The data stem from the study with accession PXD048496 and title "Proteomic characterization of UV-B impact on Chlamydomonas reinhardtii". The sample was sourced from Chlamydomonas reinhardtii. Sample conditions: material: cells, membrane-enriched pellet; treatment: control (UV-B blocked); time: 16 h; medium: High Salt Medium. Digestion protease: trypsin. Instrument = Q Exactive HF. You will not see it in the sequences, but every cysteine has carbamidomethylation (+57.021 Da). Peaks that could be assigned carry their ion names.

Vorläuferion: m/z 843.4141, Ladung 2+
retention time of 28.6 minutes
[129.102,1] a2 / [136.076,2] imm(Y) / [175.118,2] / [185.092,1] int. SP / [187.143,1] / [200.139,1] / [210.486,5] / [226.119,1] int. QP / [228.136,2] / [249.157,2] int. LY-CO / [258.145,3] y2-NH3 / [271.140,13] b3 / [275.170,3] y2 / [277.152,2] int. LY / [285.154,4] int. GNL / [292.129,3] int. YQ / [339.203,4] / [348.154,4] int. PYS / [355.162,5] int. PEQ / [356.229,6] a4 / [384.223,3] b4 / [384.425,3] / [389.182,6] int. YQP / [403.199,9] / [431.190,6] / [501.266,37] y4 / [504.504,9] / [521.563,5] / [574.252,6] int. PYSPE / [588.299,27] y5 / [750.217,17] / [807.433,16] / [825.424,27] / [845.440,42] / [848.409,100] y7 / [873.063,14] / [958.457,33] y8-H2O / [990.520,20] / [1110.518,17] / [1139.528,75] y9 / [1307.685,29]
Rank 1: VGNLYYQPYSPEQK
Assignment confidence: 0.99
Modified residues: none; Calculated mass: 1684.8097 Da; Error: +2.3 ppm; Backbone bonds with an ion: 7 of 13; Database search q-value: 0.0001; Taxon: Chlamydomonas reinhardtii; Measured neutral mass: 1684.814 Da; Order not fixed by the main ion series: V1-N3, Y6-Q7, P8-Y9, P11-E12, Q13-K14